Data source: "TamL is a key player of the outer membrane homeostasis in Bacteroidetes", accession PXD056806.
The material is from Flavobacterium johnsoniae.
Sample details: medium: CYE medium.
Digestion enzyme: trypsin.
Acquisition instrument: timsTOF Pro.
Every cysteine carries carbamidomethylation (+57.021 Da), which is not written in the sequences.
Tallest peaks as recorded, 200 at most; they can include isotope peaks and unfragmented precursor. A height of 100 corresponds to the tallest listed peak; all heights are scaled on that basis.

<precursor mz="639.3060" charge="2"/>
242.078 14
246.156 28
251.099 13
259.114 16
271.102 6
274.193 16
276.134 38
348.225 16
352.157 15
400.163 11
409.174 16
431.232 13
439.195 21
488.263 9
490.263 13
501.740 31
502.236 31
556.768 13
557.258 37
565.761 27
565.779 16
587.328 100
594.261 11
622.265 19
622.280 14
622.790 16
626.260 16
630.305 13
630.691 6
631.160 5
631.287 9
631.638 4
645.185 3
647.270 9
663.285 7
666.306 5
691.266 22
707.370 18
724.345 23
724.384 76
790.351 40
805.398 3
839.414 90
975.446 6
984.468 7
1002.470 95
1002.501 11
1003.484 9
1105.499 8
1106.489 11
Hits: {"FQYDHVGQGAR": 0.99}
Modifications: none | Formula: C56H80N18O17 | Calculated mass: 1276.5949 Da | Share of listed intensity explained: 62% | Cleavage: one end was not made by the enzyme | Stretches of unproven order: A10-R11
Fragment annotation: 587.328 y6, 1002.470 y9, 839.414 y8, 724.384 y7, 790.351 b6, 276.134 b2, 557.258 y10-NH3 2+, 501.740 y9 2+, 246.156 y2, 439.195 b3, 707.370 y7-NH3, 565.779 y10 2+, 556.768 y10-H2O 2+, 630.305 prec-H2O 2+, 431.232 y4, 488.263 y5, 984.468 y9-H2O, 975.446 b8